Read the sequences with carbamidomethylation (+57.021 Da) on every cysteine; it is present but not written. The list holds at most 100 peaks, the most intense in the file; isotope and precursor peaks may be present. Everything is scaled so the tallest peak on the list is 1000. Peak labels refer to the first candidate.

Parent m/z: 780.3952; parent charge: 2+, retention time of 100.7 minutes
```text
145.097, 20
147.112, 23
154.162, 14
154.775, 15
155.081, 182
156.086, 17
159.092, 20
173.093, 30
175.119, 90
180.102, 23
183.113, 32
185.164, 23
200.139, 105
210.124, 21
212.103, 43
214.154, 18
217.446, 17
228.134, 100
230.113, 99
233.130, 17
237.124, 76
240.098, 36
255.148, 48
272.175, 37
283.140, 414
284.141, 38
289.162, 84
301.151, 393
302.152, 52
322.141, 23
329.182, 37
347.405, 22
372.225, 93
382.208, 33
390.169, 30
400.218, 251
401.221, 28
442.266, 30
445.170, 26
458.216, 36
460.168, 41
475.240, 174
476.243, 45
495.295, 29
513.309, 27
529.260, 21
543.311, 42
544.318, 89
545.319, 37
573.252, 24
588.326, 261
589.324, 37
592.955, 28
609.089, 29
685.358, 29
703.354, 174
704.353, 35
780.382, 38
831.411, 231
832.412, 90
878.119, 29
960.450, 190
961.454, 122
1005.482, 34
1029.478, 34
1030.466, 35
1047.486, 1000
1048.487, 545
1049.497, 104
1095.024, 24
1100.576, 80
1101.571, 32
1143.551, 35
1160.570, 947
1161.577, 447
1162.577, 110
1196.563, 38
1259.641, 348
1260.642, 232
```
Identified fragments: y_1 +R at 175.119; y_2 +N at 289.162; y_3 +W at 475.240; y_4 +I at 588.326; y_5 +D at 703.354; y_6 +Q at 831.411; y_7 +E at 960.450; y_8 +S at 1047.486; y_9 +L at 1160.570; y_10 +V at 1259.641; b_2 +AT at 173.093; b_3 +Q at 301.151; b_4 +V at 400.218; b_5 +L at 513.309; y_3-NH3 at 458.216; y_8-H2O at 1029.478; y_8-NH3 at 1030.466; y_9-NH3 at 1143.551; b_2-H2O at 155.081; b_3-H2O at 283.140; b_4-H2O at 382.208; b_5-H2O at 495.295; a_2 at 145.097; a_4 at 372.225; internal-QV-CO at 200.139; internal-TQ-H2O at 212.103; internal-QV at 228.134; internal-TQ at 230.113; internal-TQV at 329.182; internal-TQVL at 442.266; internal-SEQD at 460.168; imm W at 159.092; b_2-H2O 13C at 156.086; b_3-H2O 13C at 284.141; b_3 13C at 302.152; b_4 13C at 401.221; y_3 13C at 476.243; y_4 13C at 589.324; y_5 13C at 704.353; y_6 13C at 832.412; y_7 13C at 961.454; y_8 13C at 1048.487; y_8 13C2 at 1049.497; y_9 13C at 1161.577; y_9 13C2 at 1162.577; y_10 13C at 1260.642
Candidate peptides:
* ATQVLSEQDIWNR: 99%
Elemental formula: C67H106N20O23
Monoisotopic mass: 1558.7740 Da
Mass error: +1.2 ppm
Protein match: Uncharacterized protein (B9G79_13870, A0A1Z3NAX9)
Protein positions: 198-210
Stretches of unproven order: A1-T2

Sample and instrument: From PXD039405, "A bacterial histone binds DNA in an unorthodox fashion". Recorded for this sample: organism: Bdellovibrio bacteriovorus; material: cells; extract: whole cell extract; method: Q Exactive, HCD, 120 min gradient. Enzyme: trypsin. Ions fragmented via HCD.